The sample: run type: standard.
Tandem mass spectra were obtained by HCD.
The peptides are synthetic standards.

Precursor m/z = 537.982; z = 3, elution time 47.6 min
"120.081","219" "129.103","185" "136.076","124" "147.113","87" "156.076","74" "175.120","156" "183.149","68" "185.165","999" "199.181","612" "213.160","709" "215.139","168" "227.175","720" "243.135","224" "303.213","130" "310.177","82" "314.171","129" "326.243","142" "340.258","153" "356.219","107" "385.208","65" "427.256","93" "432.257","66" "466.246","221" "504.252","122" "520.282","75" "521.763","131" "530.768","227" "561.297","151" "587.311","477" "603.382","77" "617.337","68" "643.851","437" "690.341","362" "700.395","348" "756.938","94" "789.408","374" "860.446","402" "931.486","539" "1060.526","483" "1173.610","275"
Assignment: VLILLEAAVEEEKR
Probability: 99%
Close rivals: nothing close
Chemical formula: C72H126N18O23 | Calculated monoisotopic mass: 1610.9243 Da | Bonds covered: 13 of 13 | Order taken from the database: none
Peak assignments: 175.120 y1+, 303.213 y2+, 432.257 y3+, 561.297 y4+, 690.341 y5+, 789.408 y6+, 860.446 y7+, 931.486 y8+, 466.246 y8++, 1060.526 y9+, 530.768 y9++, 1173.610 y10+, 587.311 y10++, 643.851 y11++, 700.395 y12++, 756.938 y13++, 213.160 b2+, 326.243 b3+, 521.763 y9-H2O++, 185.165 a2+, 199.181 internal LI-CO, 215.139 internal LE-CO, 227.175 internal LI, 243.135 internal LE, 314.171 internal LEA, 340.258 internal LIL, 356.219 internal LLE, 385.208 internal LEAA, 427.256 internal LLEA